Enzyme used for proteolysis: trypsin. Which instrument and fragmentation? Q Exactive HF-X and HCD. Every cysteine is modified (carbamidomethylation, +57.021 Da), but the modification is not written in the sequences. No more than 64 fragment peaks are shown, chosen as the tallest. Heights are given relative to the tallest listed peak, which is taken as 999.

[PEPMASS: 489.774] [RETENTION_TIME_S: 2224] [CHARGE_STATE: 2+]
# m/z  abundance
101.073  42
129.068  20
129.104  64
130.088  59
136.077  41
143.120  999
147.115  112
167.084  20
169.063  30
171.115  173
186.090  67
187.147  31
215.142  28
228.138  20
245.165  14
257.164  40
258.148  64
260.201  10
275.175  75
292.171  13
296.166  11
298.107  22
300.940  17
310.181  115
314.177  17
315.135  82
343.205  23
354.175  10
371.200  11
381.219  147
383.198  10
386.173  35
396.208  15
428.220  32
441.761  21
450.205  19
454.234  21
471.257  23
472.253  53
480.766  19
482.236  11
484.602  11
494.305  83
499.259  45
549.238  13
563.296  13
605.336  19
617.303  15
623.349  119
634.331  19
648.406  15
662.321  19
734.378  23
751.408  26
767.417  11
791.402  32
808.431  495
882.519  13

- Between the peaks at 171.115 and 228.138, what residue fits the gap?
  The spacing comes out at 57.023. That corresponds to glycine (G), residue mass 57.021.

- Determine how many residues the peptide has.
  It contains 9 residues.

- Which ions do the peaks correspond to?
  [(147.115, "y1 +K"), (310.181, "y2 +Y"), (381.219, "y3 +A"), (494.305, "y4 +I"), (623.349, "y5 +E"), (751.408, "y6 +Q"), (808.431, "y7 +G"), (171.115, "b2 +GI"), (228.138, "b3 +G"), (129.104, "y1-H2O"), (130.088, "y1-NH3"), (292.171, "y2-H2O"), (605.336, "y5-H2O"), (734.378, "y6-NH3"), (791.402, "y7-NH3"), (396.208, "y7-NH3(2+)"), (143.120, "a2"), (480.766, "precursor-H2O(2+)"), (186.090, "GQ internal"), (296.166, "EIA-H2O internal"), (314.177, "EIA internal"), (315.135, "GQE internal"), (371.200, "QEI internal"), (428.220, "IGQE internal"), (101.073, "imm. Q"), (136.077, "imm. Y")]

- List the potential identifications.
  - GIGQEIAYK - secure, 99%